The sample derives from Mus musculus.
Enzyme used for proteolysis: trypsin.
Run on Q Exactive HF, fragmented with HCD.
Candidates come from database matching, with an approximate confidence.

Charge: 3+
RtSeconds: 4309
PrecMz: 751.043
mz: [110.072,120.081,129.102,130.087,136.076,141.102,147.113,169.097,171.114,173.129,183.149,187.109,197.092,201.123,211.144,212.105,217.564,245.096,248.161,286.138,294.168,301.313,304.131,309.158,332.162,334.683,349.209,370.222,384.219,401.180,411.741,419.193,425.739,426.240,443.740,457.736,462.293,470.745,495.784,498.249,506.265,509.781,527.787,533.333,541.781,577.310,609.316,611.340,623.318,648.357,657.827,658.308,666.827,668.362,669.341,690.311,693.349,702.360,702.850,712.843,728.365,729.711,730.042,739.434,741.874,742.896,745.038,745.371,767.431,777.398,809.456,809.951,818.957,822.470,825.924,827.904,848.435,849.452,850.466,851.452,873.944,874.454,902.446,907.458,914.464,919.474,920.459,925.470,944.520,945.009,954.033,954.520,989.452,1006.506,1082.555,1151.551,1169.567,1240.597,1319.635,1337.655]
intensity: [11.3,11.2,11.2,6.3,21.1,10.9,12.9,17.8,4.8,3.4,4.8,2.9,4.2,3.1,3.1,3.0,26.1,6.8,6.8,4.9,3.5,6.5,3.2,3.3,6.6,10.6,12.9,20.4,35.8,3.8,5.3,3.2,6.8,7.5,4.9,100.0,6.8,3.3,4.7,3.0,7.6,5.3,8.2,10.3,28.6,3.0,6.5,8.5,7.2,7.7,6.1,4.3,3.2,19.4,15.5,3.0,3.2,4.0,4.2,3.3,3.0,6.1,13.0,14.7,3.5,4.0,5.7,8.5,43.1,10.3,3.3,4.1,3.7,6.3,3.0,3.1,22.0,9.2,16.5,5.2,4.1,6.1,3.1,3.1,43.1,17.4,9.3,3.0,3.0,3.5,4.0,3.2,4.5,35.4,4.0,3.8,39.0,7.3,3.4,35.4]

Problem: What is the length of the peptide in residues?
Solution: It contains 21 residues.

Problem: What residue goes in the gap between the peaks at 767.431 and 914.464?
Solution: Observed difference: 147.033. Matching residue: methionine (M) with oxidation. Residue mass: 147.035.

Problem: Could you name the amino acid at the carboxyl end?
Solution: Lysine, K.

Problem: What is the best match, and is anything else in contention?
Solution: HRGFLGVM[Oxidation]PAYSAAEDALTTK [secure]

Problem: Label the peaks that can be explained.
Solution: immonium H 110.072, immonium F 120.081, y1-H2O+ 129.102, y1-NH3+ 130.087, immonium Y 136.076, PA-CO internal 141.102, y1+ 147.113, PA internal 169.097, LG internal 171.114, M[Oxidation]P internal 245.096, y2+ 248.161, b2+ 294.168, GVM[Oxidation] internal 304.131, PAY internal 332.162, b6++ 334.683, y3+ 349.209, b7++ 384.219, PAYS internal 419.193, b8++ 457.736, y4+ 462.293, b4+ 498.249, b9++ 506.265, y5+ 533.333, b10++ 541.781, b5+ 611.340, b11++ 623.318, y6+ 648.357, b12-H2O++ 657.827, b12-NH3++ 658.308, b12++ 666.827, b6+ 668.362, y13++ 669.341, b13-H2O++ 693.349, p-CH4SO+++ 729.711, p-CH4SO+++ M+1 730.042, a7+ 739.434, p-H2O+++ 745.038, p-NH3+++ 745.371, b7+ 767.431, y7+ 777.398, y8+ 848.435, b8-CH4SO+ 850.466, y9-NH3+ 902.446, b8+ 914.464, y9+ 919.474, y10+ 1006.506, b10+ 1082.555, y11-H2O+ 1151.551, y11+ 1169.567, y12+ 1240.597, y13-H2O+ 1319.635, y13+ 1337.655